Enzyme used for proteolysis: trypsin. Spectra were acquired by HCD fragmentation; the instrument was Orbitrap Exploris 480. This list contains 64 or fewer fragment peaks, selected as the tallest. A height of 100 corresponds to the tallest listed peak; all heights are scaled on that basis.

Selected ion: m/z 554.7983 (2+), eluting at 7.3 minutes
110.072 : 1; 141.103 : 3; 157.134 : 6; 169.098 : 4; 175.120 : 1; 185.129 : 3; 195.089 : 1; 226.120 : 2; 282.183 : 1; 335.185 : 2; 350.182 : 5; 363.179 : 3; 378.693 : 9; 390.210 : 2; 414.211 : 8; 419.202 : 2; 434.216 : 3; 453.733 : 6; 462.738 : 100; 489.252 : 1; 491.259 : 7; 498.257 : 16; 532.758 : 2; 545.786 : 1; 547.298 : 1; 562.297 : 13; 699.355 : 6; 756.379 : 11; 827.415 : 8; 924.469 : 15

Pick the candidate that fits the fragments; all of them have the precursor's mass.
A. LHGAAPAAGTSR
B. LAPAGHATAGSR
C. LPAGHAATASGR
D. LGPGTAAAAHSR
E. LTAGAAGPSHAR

The peptide is LAPAGHATAGSR (B). Matched b and y fragment ions: 5 for A, 16 for B, 9 for C, 2 for D and 2 for E.

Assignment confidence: 99%
Fragment annotation: 110.07 [immonium H], 141.10 [int. AP-CO], 157.13 [a2], 169.10 [int. AP], 175.12 [y1], 185.13 [b2], 195.09 [int. GH], 226.12 [int. PAG], 282.18 [b3], 350.18 [y7++], 363.18 [int. PAGH], 378.69 [y8++], 390.21 [y4], 414.21 [y9++], 434.22 [int. PAGHA], 453.73 [y10-H2O++], 462.74 [y10++], 489.25 [y11-H2O++], 491.26 [y5], 498.26 [y11++], 547.30 [b6], 562.30 [y6], 699.36 [y7], 756.38 [y8], 827.42 [y9], 924.47 [y10]